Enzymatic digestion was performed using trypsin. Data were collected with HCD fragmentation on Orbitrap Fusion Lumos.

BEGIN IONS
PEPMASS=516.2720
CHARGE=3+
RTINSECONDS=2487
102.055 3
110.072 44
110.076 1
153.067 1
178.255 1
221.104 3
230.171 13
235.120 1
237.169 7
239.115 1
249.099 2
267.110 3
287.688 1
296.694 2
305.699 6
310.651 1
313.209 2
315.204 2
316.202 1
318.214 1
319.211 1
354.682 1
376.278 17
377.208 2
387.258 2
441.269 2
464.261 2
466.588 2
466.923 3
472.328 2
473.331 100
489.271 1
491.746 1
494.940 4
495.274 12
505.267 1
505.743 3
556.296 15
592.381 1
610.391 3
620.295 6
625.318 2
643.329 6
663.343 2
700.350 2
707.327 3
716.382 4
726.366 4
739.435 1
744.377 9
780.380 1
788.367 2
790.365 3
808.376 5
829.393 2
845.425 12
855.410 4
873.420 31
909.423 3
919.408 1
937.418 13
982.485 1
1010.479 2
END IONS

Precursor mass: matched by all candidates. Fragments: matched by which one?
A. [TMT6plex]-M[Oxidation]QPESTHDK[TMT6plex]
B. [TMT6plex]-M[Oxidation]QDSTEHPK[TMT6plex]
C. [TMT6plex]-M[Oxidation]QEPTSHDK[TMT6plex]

Select B ([TMT6plex]-M[Oxidation]QDSTEHPK[TMT6plex]). Number of matched b and y ions: 3 for A, 13 for B and 3 for C.

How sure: 0.99
Marked peaks:
  376.28 y1
  473.33 y2
  237.17 y2^2
  610.39 y3
  305.70 y3^2
  739.44 y4
  464.26 y6^2
  377.21 b1
  505.27 b2
  620.30 b3
  707.33 b4
  808.38 b5
  937.42 b6
  592.38 y3-H2O
  441.27 b2-CH4SO
  556.30 b3-CH4SO
  643.33 b4-CH4SO
  744.38 b5-CH4SO
  790.37 b5-H2O
  873.42 b6-CH4SO
  919.41 b6-H2O
  1010.48 b7-CH4SO
  780.38 a5
  909.42 a6
  494.94 parent-CH4SO^3
  235.12 int HP
  239.12 int EH-CO
  249.10 int EH-H2O
  267.11 int EH
  102.06 immonium E
  110.07 immonium H
  230.17 tag ion